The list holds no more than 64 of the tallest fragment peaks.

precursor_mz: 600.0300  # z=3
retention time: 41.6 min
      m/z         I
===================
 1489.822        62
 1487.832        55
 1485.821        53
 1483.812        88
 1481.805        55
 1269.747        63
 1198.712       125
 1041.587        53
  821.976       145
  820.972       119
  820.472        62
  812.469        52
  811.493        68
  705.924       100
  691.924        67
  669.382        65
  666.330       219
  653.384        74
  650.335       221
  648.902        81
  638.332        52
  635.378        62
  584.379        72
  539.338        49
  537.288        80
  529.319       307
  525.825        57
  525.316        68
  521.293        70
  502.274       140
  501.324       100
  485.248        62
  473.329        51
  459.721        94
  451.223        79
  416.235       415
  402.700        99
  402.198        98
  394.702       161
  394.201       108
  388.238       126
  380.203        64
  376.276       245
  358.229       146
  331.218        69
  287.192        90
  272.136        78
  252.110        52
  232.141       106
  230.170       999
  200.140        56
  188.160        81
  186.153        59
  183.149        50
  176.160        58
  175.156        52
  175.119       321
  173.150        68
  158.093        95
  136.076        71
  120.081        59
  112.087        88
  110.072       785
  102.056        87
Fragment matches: y1 +R 175.119; y4 +NVN 502.274; y8 1198.712; y9 +A 1269.747; y9 2+ 635.378; y10 2+ +I 691.924; b1 +(tmt)-G 287.192; b2 +E 416.235; b3 +I 529.319; b7 2+ 584.379; b8 2+ +E 648.902; b9 2+ +N 705.924; y1-NH3 158.093; y2-NH3 272.136; y4-NH3 485.248; a3 501.324; internal-PLK(tmt)EN 811.493; imm. E 102.056; imm. R-NH3 112.087; intact tag 230.170
ID: (tmt)-GEIAPLK(tmt)ENVNR [high, 90%]
PTMs: a TMT 6/10/11-plex tag on the N-terminus and a TMT 6/10/11-plex tag on K7 | Share of listed intensity explained: 43% | Backbone bonds with an ion: 8 of 11 | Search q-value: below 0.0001 | Measured neutral mass: 1797.068 Da | Order not shown by the fragments: P5-K7, V10-N11

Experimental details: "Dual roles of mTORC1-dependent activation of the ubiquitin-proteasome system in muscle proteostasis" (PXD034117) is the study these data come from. Sample organism: Mus musculus. Conditions of this sample: material: skeletal muscle. The digestion used trypsin. Acquired on Q Exactive HF.